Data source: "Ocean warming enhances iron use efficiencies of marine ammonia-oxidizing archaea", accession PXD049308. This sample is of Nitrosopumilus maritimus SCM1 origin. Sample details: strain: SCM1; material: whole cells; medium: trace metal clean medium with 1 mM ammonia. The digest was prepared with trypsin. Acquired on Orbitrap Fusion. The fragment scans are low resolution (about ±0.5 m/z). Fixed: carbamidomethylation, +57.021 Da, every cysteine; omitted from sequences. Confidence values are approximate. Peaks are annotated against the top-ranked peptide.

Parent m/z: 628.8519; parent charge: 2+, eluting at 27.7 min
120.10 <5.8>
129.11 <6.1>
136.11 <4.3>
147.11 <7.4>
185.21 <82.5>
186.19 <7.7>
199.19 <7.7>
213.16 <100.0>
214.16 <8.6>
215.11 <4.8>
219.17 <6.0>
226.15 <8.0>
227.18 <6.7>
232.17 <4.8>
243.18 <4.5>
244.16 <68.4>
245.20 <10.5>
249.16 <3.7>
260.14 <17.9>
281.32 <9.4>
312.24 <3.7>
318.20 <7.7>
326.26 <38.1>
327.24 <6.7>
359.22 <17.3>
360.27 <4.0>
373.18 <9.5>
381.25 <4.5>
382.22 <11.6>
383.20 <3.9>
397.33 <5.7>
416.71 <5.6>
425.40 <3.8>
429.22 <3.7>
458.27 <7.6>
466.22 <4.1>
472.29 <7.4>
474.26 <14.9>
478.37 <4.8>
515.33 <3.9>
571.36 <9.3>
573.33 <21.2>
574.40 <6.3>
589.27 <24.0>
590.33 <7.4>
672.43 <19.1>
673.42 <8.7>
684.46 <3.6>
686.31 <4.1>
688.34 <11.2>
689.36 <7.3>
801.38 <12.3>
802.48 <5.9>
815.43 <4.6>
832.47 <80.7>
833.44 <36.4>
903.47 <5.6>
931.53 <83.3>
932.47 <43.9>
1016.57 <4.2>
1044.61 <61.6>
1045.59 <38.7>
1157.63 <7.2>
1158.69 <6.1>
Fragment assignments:
- 147.11: y1
- 244.16: y2
- 359.22: y3
- 474.26: y4
- 573.33: y5
- 672.43: y6
- 832.47: y7
- 416.71: y7^2
- 931.53: y8
- 1044.61: y9
- 1157.63: y10
- 213.16: b2
- 326.26: b3
- 425.40: b4
- 684.46: b6
- 129.11: y1-H2O
- 226.15: y2-H2O
- 815.43: y7-NH3
- 185.21: a2
- 397.33: a4
- 360.27: y3+i
- 574.40: y5+i
- 673.42: y6+i
- 833.44: y7+i
- 932.47: y8+i
- 1045.59: y9+i
- 1158.69: y10+i
Interpretation: VLIVCVVDDPK
ID confidence: high
Mass error: +3.7 ppm
Explained intensity: 74%
Backbone bonds with an ion: 10 of 10
From protein: Nitrogen regulatory protein P-II (Nmar_1317, A9A2H4)
Observed mass: 1255.689 Da